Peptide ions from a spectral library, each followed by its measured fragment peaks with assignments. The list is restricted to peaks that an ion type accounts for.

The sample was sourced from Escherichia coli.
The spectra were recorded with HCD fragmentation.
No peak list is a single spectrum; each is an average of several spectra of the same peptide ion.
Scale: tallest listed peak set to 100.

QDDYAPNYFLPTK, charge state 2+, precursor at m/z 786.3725
mz=120.081 int=15 immonium F;
mz=129.102 int=15 y1-H2O;
mz=130.086 int=9 y1-NH3;
mz=136.076 int=100 immonium Y;
mz=147.113 int=17 y1;
mz=171.113 int=6 internal-PT-CO;
mz=184.108 int=4 internal-PN-CO;
mz=199.108 int=7 internal-PT;
mz=212.103 int=26 internal-PN;
mz=216.098 int=5 a2;
mz=226.082 int=7 b2-H2O;
mz=227.066 int=12 b2-NH3;
mz=230.150 int=4 y2-H2O;
mz=244.092 int=10 b2;
mz=248.161 int=12 y2;
mz=283.143 int=3 internal-APN;
mz=327.202 int=5 y3-H2O;
mz=341.109 int=15 b3-H2O;
mz=342.092 int=13 b3-NH3;
mz=345.213 int=52 y3;
mz=359.120 int=13 b3;
mz=375.166 int=25 internal-PNY;
mz=394.124 int=4 internal-DDY;
mz=425.181 int=4 internal-NYF;
mz=458.297 int=13 y4;
mz=490.265 int=6 y8^2;
mz=504.171 int=7 b4-H2O;
mz=505.156 int=6 b4-NH3;
mz=522.239 int=15 internal-PNYF;
mz=575.208 int=9 b5-H2O;
mz=576.199 int=3 b5-NH3;
mz=605.367 int=5 y5;
mz=768.432 int=4 y6;
mz=777.370 int=9 p-H2O^2;
mz=882.474 int=4 y7;
mz=949.366 int=4 b8-H2O;
mz=979.524 int=35 y8;
mz=1050.566 int=10 y9;
mz=1096.434 int=4 b9-H2O;
mz=1209.520 int=4 b10-H2O
Reliability: 99%